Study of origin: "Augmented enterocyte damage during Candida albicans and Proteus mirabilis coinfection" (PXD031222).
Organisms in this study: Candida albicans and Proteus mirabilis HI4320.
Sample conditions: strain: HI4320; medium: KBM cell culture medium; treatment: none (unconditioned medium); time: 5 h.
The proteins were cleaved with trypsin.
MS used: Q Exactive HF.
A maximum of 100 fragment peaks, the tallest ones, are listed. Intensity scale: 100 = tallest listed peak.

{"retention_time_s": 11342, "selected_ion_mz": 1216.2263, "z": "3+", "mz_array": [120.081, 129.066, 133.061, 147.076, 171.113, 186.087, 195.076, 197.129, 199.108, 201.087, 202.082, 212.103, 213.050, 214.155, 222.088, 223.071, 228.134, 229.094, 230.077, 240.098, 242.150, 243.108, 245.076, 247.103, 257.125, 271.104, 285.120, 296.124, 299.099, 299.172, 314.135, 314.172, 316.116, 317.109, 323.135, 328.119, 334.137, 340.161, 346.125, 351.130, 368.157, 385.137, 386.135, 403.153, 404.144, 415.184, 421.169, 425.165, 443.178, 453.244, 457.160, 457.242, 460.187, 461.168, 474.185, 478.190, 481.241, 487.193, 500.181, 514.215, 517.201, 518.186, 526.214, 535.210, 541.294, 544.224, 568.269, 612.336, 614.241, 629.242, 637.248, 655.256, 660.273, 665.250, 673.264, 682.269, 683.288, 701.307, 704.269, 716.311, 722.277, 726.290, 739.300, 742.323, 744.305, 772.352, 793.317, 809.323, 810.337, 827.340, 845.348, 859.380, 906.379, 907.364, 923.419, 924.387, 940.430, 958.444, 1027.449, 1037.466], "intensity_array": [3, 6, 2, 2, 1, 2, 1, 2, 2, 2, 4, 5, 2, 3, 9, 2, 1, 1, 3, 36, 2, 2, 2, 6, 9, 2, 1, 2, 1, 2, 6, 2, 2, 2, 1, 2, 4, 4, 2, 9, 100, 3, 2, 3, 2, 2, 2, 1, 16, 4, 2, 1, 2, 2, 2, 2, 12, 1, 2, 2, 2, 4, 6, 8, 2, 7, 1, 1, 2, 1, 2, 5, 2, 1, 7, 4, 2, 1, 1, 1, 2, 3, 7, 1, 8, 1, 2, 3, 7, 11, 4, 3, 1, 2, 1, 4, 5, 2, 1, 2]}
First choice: (pyro)-QQQLPTDETEATISADEASANLAELLNAGFGGSSNN
Match confidence: high
Mods: cyclisation to pyroglutamate on the N-terminus; Monoisotopic mass: 3645.6554 Da; Intensity explained: 76%; Backbone bonds with an ion: 14 of 35; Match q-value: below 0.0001; Protein match: DNA-directed RNA polymerase subunit beta' (rpoC, B4EYU8); Location: 1374-1409; Protein's organism: Proteus mirabilis; Stretches of unproven order: Q1-Q2, P5-E8, T9-L25, G29-F30
Matched peaks: 120.081 = imm(F), 129.066 = AG internal, 133.061 = y(1), 171.113 = PT-CO internal, 186.087 = AN internal, 199.108 = PT internal, 201.087 = EA internal, 202.082 = SN internal, 212.103 = a(2), 214.155 = QL-CO internal, 222.088 = b(2)-H2O, 223.071 = b(2)-NH3, 228.134 = NL internal, 229.094 = y(2)-H2O, 230.077 = y(2)-NH3, 240.098 = b(2), 242.150 = QL internal, 243.108 = NAG internal, 245.076 = DE internal, 247.103 = y(2), 257.125 = QQ internal, 296.124 = PTD-H2O internal, 299.172 = ANL internal, 314.135 = PTD internal, 314.172 = LAE internal, 316.116 = ADE internal, 317.109 = y(3)-NH3, 334.137 = y(3), 340.161 = a(3), 346.125 = TDE internal, 351.130 = b(3)-NH3, 368.157 = b(3), 403.153 = y(4)-H2O, 404.144 = y(4)-NH3, 421.169 = y(4), 443.178 = PTDE internal, 453.244 = a(4), 461.168 = y(5)-NH3, 478.190 = y(5), 481.241 = b(4), 517.201 = y(6)-H2O, 518.186 = y(6)-NH3, 535.210 = y(6), 544.224 = PTDET internal, 665.250 = y(7)-NH3, 673.264 = PTDETE internal, 722.277 = y(8)-NH3, 739.300 = y(8), 793.317 = y(9)-NH3, 810.337 = y(9), 906.379 = b(8)-NH3, 907.364 = y(10)-NH3, 923.419 = b(8), 924.387 = y(10), 1037.466 = y(11)